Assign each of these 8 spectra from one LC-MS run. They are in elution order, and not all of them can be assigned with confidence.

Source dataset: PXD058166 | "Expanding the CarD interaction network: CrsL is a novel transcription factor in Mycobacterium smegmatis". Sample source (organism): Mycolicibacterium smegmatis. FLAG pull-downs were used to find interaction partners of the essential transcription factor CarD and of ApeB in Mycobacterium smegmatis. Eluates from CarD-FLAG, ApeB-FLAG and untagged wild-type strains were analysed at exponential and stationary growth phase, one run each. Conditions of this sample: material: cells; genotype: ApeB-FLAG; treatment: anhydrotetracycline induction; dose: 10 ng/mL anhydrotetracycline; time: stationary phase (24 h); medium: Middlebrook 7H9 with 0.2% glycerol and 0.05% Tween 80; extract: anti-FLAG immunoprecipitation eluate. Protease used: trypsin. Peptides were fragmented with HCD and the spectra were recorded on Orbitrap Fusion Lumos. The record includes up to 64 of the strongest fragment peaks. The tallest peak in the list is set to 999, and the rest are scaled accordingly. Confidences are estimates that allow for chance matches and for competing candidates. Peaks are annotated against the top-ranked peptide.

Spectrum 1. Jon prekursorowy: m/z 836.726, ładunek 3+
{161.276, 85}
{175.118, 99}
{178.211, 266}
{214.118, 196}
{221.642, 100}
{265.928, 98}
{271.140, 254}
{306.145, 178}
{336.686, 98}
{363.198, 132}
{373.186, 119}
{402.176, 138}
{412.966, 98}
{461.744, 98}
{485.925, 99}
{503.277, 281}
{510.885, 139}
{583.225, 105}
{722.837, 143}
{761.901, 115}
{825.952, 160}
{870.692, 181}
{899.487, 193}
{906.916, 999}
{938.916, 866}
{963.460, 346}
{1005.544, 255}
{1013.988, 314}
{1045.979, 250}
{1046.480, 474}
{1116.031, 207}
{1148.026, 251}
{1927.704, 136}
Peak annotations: 175.118 -> y(1) +R, 363.198 -> y(3) +TS, 1005.544 -> y(8), 503.277 -> y(8)++, 938.916 -> y(15)++, 1045.979 -> y(17)++ +TI, 1148.026 -> y(19)++ +GF, 214.118 -> b(2) +VN, 271.140 -> b(3) +G, 906.916 -> y(15)-CH4SO++, 1013.988 -> y(17)-CH4SO++, 1116.031 -> y(19)-CH4SO++, 306.145 -> int(GFT), 1046.480 -> y(17)++ iso1
Sequence: VNGFTIGM(ox)QTC(cam)YDLRFPETSR (prob. 90%)
Mods: oxidation on M8 and carbamidomethylation on C11
Source protein: Nitrilase/cyanide hydratase and apolipoprotein N-acyltransferase (MSMEG_3347, A0QXL6)
Organism: Mycolicibacterium smegmatis

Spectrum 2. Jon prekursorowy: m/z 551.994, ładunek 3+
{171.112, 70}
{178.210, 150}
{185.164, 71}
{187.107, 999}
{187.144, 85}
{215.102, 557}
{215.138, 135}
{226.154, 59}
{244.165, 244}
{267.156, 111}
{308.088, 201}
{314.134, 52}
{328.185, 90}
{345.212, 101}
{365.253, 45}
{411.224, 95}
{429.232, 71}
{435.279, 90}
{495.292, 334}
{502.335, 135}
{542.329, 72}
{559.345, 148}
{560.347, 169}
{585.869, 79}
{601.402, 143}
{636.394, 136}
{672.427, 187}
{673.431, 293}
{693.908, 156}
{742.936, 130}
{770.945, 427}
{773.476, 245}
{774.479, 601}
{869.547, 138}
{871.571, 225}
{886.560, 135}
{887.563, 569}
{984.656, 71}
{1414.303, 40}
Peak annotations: 502.335 -> y(4), 601.402 -> y(5) +V, 365.253 -> y(6)++ +K, 871.571 -> y(8) +AA, 984.656 -> y(9) +I, 585.869 -> y(10)++ +W, 636.394 -> y(11)++ +T, 693.908 -> y(12)++ +D, 495.292 -> y(13)+++ +P, 770.945 -> y(14)++ +G, 171.112 -> b(2) +IG
Sequence: IGPDTWIAAKVTILR (prob. 99%)
Mods: none
Source protein: Hexapeptide transferase family protein (MSMEI_1024, I7FB24)
Organism: Mycolicibacterium smegmatis
Likely co-fragmented peptide: DVLTITLTPK, charge 2, m/z 550.83; its peaks: 215.102 -> b(2), 244.165 -> y(2), 328.185 -> b(3), 345.212 -> y(3), 429.232 -> b(4), 559.345 -> y(5), 672.427 -> y(6), 773.476 -> y(7), 886.560 -> y(8)

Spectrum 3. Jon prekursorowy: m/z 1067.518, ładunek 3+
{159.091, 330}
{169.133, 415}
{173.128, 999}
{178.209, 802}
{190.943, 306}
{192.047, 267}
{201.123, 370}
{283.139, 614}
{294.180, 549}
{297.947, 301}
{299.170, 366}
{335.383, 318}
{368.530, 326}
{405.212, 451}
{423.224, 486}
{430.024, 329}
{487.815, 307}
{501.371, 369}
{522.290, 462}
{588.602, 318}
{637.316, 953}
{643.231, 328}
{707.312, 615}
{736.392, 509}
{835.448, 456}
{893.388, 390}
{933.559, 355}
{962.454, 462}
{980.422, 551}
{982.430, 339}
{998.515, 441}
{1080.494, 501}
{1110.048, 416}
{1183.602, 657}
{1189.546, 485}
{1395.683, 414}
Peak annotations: 294.180 -> y(2) +FK, 423.224 -> y(3) +E, 522.290 -> y(4) +V, 637.316 -> y(5) +D, 736.392 -> y(6) +V, 835.448 -> y(7) +V, 998.515 -> y(8) +Y, 1183.602 -> y(10) +GQ, 201.123 -> b(2) +SI, 405.212 -> y(3)-H2O, 173.128 -> a(2)
Sequence: SIMSGEEIKNATSGLDQQQGQYVVDVEFK (prob. 90%)
Mods: none
Source protein: Protein translocase subunit SecD (secD, A0QWJ2)
Organism: Mycolicibacterium smegmatis

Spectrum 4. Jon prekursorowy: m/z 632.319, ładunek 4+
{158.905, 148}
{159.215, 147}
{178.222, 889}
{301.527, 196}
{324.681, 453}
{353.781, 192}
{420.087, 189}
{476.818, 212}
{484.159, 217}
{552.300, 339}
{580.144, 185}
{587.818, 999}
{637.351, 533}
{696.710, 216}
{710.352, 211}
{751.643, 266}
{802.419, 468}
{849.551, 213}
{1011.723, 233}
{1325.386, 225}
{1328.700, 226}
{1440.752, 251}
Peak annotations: 324.681 -> y(5)++, 552.300 -> y(10)++, 587.818 -> y(11)++ +A, 637.351 -> y(12)++ +V, 802.419 -> y(15)++ +GC(cam)L
Sequence: APDPEHYLGC(cam)LVAAAVVDGYRPR (prob. 60%)

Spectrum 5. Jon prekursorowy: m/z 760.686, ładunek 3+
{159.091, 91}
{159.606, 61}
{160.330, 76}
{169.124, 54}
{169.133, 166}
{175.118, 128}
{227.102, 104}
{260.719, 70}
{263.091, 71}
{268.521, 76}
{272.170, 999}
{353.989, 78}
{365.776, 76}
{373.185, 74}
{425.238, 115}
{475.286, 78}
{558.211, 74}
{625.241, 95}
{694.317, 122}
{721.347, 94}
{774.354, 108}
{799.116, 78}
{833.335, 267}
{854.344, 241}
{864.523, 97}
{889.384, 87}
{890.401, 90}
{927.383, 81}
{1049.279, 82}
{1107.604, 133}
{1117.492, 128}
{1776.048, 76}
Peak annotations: 175.118 -> y(1) +R, 272.170 -> y(2) +P, 774.354 -> y(6), 889.384 -> y(7) +D, 1117.492 -> y(9) +DL, 694.317 -> b(6), 854.344 -> b(7) +C(cam), 373.185 -> int(PFQ), 425.238 -> int(PVLD)
Sequence: TGPFQYC(cam)PVLDLDNC(cam)LDPR (prob. 90%)
Mods: carbamidomethylation on C7 and carbamidomethylation on C15

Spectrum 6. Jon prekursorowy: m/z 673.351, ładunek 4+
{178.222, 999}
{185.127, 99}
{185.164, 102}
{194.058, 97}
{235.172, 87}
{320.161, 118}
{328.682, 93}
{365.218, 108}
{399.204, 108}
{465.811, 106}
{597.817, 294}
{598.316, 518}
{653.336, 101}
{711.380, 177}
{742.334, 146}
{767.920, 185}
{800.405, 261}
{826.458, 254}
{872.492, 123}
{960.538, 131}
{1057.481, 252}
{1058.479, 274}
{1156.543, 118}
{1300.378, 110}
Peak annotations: 365.218 -> y(3) +FAK, 742.334 -> y(6) +DFD, 1057.481 -> y(9) +DSI, 1156.543 -> y(10) +V, 597.817 -> b(11)++, 711.380 -> b(13)++ +VQ, 767.920 -> b(14)++ +L, 399.204 -> int(PMAV), 1058.479 -> y(9) iso1
Sequence: RPDGLIKDPMAVQLVDSIDFDFAK (prob. 90%)
Mods: none
Source protein: O-methyltransferase, putative (MSMEG_5173, A0R2N1)
Organism: Mycolicibacterium smegmatis

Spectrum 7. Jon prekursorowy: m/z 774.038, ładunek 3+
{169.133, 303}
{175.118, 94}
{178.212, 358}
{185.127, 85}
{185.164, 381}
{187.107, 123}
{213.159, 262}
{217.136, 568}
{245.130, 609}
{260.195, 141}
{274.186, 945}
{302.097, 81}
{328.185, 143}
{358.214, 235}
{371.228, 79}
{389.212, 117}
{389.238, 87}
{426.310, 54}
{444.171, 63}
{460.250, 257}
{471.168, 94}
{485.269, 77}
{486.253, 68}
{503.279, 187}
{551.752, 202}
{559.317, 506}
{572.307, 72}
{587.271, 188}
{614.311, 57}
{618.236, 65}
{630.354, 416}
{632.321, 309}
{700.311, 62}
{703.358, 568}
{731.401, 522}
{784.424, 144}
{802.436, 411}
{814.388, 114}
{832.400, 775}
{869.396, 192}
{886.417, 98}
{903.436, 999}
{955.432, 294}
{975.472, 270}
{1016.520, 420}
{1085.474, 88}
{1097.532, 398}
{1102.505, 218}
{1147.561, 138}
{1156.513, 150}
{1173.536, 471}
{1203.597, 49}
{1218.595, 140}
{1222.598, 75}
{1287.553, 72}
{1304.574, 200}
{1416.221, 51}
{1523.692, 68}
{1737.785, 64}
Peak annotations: 260.195 -> y(2) +LK, 389.238 -> y(3) +E, 503.279 -> y(4) +N, 632.321 -> y(5) +E, 703.358 -> y(6) +A, 832.400 -> y(7) +E, 903.436 -> y(8) +A, 1016.520 -> y(9) +L, 1147.561 -> y(10) +M, 1218.595 -> y(11) +A, 213.159 -> b(2) +LV, 485.269 -> b(5) +ANS, 955.432 -> b(9), 1102.505 -> b(10) +F, 1173.536 -> b(11) +A, 1304.574 -> b(12) +M, 371.228 -> y(3)-H2O, 486.253 -> y(4)-NH3, 614.311 -> y(5)-H2O, 814.388 -> y(7)-H2O, 886.417 -> y(8)-NH3, 1085.474 -> b(10)-NH3, 1156.513 -> b(11)-NH3, 1287.553 -> b(12)-NH3, 185.164 -> a(2), 185.127 -> int(LA), 444.171 -> int(EAEN), 471.168 -> int(PDEE), 618.236 -> int(PDEEF)
Sequence: LVANSPDEEFAMLAEAENELK (prob. 99%)
Mods: none
Likely co-fragmented peptide: LMLVDVDADALKAHADTLGEDVATAVADVR, charge 4, m/z 774.40; its peaks: 175.118 -> y(1), 245.130 -> b(2), 274.186 -> y(2), 358.214 -> b(3), 389.212 -> y(3), 460.250 -> y(4), 559.317 -> y(5), 572.307 -> b(5), 630.354 -> y(6), 731.401 -> y(7), 802.436 -> y(8)

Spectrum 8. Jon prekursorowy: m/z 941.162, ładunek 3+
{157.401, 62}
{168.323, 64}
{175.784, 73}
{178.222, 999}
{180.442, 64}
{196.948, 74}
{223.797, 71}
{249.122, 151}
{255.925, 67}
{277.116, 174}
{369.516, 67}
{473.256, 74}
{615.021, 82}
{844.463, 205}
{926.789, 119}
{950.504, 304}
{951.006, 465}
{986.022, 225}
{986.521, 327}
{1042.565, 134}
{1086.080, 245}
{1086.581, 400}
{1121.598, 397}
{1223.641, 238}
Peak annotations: 844.463 -> y(14)++, 950.504 -> y(16)++ +PD, 986.022 -> y(17)++ +A, 1042.565 -> y(18)++ +L, 1086.080 -> y(19)++ +S, 1121.598 -> y(20)++ +A, 1223.641 -> y(22)++ +GF, 277.116 -> b(2) +FE, 249.122 -> a(2), 951.006 -> y(16)++ iso1, 986.521 -> y(17)++ iso1, 1086.581 -> y(19)++ iso1
Sequence: FEVGFASLAPDLQVLAPVRDYAWTR (prob. 90%)
Mods: none
Source protein: Argininosuccinate synthase (argG, A0QYS6)
Organism: Mycolicibacterium smegmatis